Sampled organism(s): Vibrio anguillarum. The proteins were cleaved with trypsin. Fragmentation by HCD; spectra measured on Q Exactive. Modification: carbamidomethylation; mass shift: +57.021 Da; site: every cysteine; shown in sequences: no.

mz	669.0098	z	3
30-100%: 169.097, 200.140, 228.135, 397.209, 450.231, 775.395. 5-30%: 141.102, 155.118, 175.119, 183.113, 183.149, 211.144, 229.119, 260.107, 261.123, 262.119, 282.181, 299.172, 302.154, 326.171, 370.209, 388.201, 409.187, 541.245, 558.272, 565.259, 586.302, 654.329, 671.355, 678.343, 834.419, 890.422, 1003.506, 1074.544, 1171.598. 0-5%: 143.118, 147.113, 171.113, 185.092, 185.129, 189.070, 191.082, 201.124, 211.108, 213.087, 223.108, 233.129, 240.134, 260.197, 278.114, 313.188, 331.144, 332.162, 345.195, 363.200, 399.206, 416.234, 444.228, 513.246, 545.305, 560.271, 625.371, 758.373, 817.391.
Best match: NIAAMGLYPAIDPLDSTSR
Certainty: 99%
Other contenders: none in contention
Chemical formula: C87H141N23O29S; Share of listed intensity explained: 86%; Bonds covered: 15 of 18; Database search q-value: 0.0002; Species: Vibrio anguillarum; Precursor neutral mass: 2004.008 Da; Order taken from the database: N1-I2, M5-G6, T17-S18
Fragment ions: [(141.102, "internal PA-28"), (143.118, "internal GL-28"), (169.097, "internal PA"), (171.113, "internal GL"), (175.119, "y1"), (183.149, "internal PL-28"), (185.092, "internal DP-28"), (185.129, "internal IA"), (189.070, "internal MG"), (200.140, "a2"), (201.124, "internal ID-28"), (211.108, "b2-17"), (211.144, "internal PL"), (213.087, "internal DP"), (228.135, "b2"), (229.119, "internal ID"), (233.129, "internal YP-28"), (260.107, "internal AMG"), (261.123, "internal YP"), (282.181, "internal PAI"), (299.172, "b3"), (302.154, "internal MGL"), (326.171, "internal IDP"), (331.144, "internal AAMG"), (332.162, "internal YPA"), (363.200, "y3"), (370.209, "b4"), (388.201, "y7^2"), (397.209, "internal PAID"), (450.231, "y4"), (541.245, "b6-17"), (558.272, "b6"), (565.259, "y5"), (586.302, "y11^2"), (654.329, "b7-17"), (671.355, "b7"), (678.343, "y6"), (758.373, "y7-17"), (775.395, "y7"), (817.391, "b8-17"), (834.419, "b8"), (890.422, "y8"), (1003.506, "y9"), (1074.544, "y10"), (1171.598, "y11")]